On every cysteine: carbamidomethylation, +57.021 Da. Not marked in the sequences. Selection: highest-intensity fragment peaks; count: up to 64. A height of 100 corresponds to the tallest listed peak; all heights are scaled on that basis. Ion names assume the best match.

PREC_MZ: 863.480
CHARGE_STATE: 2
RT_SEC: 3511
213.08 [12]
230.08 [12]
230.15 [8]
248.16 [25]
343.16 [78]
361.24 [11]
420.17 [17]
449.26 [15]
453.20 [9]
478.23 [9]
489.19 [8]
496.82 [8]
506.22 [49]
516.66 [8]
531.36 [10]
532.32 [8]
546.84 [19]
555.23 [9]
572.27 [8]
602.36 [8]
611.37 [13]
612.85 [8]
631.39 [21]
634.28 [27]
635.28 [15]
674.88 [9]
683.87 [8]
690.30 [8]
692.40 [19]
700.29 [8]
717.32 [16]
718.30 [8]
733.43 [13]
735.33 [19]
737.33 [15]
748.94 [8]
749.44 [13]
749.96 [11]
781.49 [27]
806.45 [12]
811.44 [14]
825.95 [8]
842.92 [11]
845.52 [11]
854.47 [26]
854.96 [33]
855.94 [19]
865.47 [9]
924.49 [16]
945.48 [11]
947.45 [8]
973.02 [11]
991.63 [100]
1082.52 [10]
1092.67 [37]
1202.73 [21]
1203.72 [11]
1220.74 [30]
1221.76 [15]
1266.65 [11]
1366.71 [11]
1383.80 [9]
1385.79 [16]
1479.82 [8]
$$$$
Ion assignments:
230.08,b2
230.15,y2-H2O
248.16,y2
343.16,b3
361.24,y3
478.23,a4
489.19,b4-NH3
506.22,b4
531.36,y5
532.32,int. PLHLA
546.84,y10 2+
602.36,y11-NH3 2+
631.39,int. PLHLAV
634.28,b5
692.40,y12 2+
717.32,b6-H2O
718.30,b6-NH3
735.33,b6
748.94,y13 2+
749.44,y13 2+ 13C
781.49,y7
806.45,y14 2+
854.47,prec-H2O 2+
854.96,prec-NH3 2+
945.48,b8
991.63,y9
1082.52,b9
1092.67,y10
1202.73,y11-H2O
1203.72,y11-NH3
1220.74,y11
1266.65,b11
1383.80,y12
Peptide candidates:
* NDLYQTPLHLAVITK - 99%
Mods: none
Elemental formula: C79H128N20O23
Calculated mass: 1724.9461 Da
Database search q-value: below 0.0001
Protein match: Nuclear factor NF-kappa-B p105 subunit (NFKB1, P19838)
Location: 579-593
Order taken from the database: P7-L8, T14-K15

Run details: The sample derives from Homo sapiens. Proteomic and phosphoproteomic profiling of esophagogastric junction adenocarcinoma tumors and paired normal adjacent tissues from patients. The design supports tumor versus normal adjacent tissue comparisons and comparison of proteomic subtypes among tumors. Recorded for this sample: material: esophagogastric junction tissue. Digestion protease: trypsin. Acquisition was done on autoflex.